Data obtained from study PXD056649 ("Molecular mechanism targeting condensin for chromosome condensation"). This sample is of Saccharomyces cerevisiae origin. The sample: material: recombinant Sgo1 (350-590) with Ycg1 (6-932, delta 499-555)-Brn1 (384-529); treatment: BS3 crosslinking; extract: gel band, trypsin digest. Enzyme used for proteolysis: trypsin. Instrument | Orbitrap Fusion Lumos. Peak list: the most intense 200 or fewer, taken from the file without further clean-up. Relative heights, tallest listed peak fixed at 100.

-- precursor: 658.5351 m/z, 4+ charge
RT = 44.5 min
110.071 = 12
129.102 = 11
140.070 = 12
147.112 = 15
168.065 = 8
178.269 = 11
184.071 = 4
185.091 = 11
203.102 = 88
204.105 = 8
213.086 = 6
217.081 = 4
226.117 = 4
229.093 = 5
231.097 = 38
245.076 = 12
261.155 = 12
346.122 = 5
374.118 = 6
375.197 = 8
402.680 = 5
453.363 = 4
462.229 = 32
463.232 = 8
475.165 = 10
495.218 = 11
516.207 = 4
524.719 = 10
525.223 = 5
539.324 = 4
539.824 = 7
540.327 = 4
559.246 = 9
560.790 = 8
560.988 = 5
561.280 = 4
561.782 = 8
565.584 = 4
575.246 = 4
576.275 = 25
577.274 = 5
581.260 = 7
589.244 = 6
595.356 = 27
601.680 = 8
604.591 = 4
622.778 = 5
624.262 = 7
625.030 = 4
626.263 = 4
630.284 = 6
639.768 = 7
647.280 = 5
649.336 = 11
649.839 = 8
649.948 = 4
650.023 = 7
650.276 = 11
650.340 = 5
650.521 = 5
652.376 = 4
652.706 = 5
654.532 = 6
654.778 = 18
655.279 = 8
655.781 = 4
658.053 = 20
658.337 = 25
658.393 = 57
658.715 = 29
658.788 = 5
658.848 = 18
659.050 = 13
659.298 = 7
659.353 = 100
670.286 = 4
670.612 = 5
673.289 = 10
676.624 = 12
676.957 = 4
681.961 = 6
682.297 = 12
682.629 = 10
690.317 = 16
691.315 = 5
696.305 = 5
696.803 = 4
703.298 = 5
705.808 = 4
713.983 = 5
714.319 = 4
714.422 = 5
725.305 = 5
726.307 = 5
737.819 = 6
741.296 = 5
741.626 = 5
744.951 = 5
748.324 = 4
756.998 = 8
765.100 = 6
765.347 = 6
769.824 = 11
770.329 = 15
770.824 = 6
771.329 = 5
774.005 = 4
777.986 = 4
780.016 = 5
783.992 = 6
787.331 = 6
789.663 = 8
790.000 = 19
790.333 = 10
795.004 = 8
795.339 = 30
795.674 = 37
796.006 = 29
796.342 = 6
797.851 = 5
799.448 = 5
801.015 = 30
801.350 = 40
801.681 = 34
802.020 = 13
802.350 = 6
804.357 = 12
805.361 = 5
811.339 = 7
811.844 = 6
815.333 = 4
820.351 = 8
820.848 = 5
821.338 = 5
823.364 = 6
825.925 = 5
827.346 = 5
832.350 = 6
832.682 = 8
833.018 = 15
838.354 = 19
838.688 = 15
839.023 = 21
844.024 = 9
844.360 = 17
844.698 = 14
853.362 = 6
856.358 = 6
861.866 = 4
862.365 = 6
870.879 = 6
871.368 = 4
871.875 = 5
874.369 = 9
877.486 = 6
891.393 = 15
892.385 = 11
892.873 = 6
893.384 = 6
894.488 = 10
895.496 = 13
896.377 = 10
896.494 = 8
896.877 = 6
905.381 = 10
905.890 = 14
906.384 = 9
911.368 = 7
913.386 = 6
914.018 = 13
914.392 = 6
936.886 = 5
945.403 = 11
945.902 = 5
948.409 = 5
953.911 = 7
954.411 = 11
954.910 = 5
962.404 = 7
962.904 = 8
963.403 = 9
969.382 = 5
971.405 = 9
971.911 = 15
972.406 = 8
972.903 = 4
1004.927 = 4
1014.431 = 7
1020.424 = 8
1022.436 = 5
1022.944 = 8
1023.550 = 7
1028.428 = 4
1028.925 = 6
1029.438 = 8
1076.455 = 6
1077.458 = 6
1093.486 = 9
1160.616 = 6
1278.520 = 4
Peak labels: 147.112 (y1) | 261.155 (y2) | 375.197 (y3) | 462.229 (y4) | 576.275 (y5) | 690.317 (y6) | 804.357 (y7) | 402.680 (y7++) | 891.393 (y8) | 1093.486 (y10) | 953.911 (y17++) | 1022.436 (y18++) | 681.961 (y18+++) | 801.015 (y21+++) | 844.024 (y22+++) | 231.097 (b2) | 346.122 (b3) | 475.165 (b4) | 725.305 (b6) | 969.382 (b8) | 1278.520 (b11) | 639.768 (b11++) | 696.305 (b12++) | 769.824 (b13++) | 820.351 (b14++) | 870.879 (b15++) | 914.392 (b16++) | 971.405 (b17++) | 1028.428 (b18++) | 129.102 (y1-H2O) | 559.246 (y5-NH3) | 673.289 (y6-NH3) | 787.331 (y7-NH3) | 874.369 (y8-NH3) | 1076.455 (y10-NH3) | 823.364 (y15-NH3++) | 945.403 (y17-NH3++) | 213.086 (b2-H2O) | 811.339 (b14-H2O++) | 861.866 (b15-H2O++) | 905.381 (b16-H2O++) | 962.404 (b17-H2O++) | 203.102 (a2) | 217.081 (DT internal) | 229.093 (NN internal) | 245.076 (ED internal) | 374.118 (EDE internal) | 495.218 (DEIH internal) | 110.071 (imm H) | 204.105 (a2 isotope) | 463.232 (y4 isotope) | 577.274 (y5 isotope) | 682.297 (y18+++ isotope) | 682.629 (y18+++ 2nd isotope) | 691.315 (y6 isotope) | 696.803 (b12++ isotope) | 770.329 (b13++ isotope) | 801.350 (y21+++ isotope) | 801.681 (y21+++ 2nd isotope) | 802.020 (y21+++ 3rd isotope) | 805.361 (y7 isotope) | 811.844 (b14-H2O++ isotope) | 820.848 (b14++ isotope) | 844.360 (y22+++ isotope) | 844.698 (y22+++ 2nd isotope) | 862.365 (b15-H2O++ isotope) | 905.890 (b16-H2O++ isotope) | 906.384 (b16-H2O++ 2nd isotope) | 945.902 (y17-NH3++ isotope) | 954.411 (y17++ isotope) | 954.910 (y17++ 2nd isotope) | 962.904 (b17-H2O++ isotope) | 963.403 (b17-H2O++ 2nd isotope) | 971.911 (b17++ isotope) | 972.406 (b17++ 2nd isotope) | 972.903 (b17++ 3rd isotope) | 1022.944 (y18++ isotope) | 1028.925 (b18++ isotope) | 1077.458 (y10-NH3 isotope)
Peptide call: TEDEIHEDTAHLM[+15.9949]TTSNNNSNNK
Estimated confidence: 99%
Could also be: none found
Molecular formula: C103H163N33O46S; Intensity explained: 44%; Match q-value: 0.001